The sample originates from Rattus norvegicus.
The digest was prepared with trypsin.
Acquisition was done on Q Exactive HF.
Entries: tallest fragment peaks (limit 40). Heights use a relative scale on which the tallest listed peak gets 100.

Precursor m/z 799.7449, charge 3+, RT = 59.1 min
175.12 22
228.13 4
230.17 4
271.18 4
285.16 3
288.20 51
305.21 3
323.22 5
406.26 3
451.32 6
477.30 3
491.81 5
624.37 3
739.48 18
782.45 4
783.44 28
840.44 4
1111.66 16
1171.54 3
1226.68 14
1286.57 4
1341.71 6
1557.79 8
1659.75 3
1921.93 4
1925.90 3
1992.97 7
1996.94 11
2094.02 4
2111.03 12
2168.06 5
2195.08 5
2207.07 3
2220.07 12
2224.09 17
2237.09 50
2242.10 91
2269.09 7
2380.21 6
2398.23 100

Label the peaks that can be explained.
ion	m/z
y(1)+	175.12
y(2)-NH3+	271.18
y(2)+	288.20
tag ion	305.21
b(1)+	406.26
b(2)+	477.30
y(9)++	491.81
b(3)+	624.37
y(7)+	739.48
b(5)+	840.44
y(10)+	1111.66
b(8)+	1171.54
y(11)+	1226.68
b(9)+	1286.57
y(12)+	1341.71
y(14)+	1557.79
b(15)+	1925.90
b(16)+	1996.94

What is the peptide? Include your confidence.
[+304.2071]-TAFSESEDDESRPAVALIR
Posterior probability: 99%

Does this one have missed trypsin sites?
No missed sites.

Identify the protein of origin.
E3 ubiquitin-protein ligase (Hectd1, D3ZLS5), residues 948 to 966.

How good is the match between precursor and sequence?
Taking 799.7454 as the calculated m/z, the error equals -0.6 ppm.

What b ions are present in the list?
b1, b2, b3, b5, b8, b9, b15 and b16.